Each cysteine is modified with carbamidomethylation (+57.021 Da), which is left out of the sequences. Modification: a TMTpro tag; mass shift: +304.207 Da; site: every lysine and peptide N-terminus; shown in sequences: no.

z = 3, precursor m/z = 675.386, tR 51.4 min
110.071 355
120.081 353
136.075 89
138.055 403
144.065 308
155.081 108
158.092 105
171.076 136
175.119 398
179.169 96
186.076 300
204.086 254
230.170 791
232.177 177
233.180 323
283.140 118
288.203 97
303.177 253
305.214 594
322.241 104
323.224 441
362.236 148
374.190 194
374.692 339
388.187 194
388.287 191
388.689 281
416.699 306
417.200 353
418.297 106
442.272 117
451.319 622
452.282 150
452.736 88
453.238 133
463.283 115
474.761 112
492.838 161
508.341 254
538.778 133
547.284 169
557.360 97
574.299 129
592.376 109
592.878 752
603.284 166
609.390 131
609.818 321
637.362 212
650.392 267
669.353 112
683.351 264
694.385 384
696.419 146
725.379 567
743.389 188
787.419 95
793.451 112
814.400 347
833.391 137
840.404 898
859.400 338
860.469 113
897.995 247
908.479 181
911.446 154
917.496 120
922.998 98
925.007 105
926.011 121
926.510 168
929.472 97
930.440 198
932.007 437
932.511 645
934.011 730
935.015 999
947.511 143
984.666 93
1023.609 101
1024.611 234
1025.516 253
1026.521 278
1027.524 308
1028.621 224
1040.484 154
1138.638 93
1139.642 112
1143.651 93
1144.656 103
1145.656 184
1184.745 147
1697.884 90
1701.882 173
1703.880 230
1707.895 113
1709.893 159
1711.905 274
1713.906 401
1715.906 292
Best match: GTFDN(+0.98)AETKK (secure, 99%)
Molecular formula: C71[13C]21H149N15[15N]6O28
Intensity explained: 21%
Bonds covered: 7 of 9
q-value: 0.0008
Protein: Cytoplasmic dynein 1 heavy chain 1 (DYNC1H1, Q14204)
Location: 1091-1100
Peak identities: imm. F at 120.081, cleaved tag at 305.214, b(1) at 362.236, y(1) at 451.319, b(2) at 463.283, y(3) 2+ at 492.838, y(4) 2+ at 557.360, y(5) 2+ at 592.878, y(6) 2+ at 650.392, b(4) at 725.379, b(9) 2+ at 787.419, b(5) at 840.404, b(6) at 911.446, y(3) at 984.666, b(7) at 1040.484, y(5) at 1184.745

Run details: Material from Homo sapiens was analysed. Digest: trypsin. MS2 spectra: HCD, acquired on Orbitrap Exploris 480.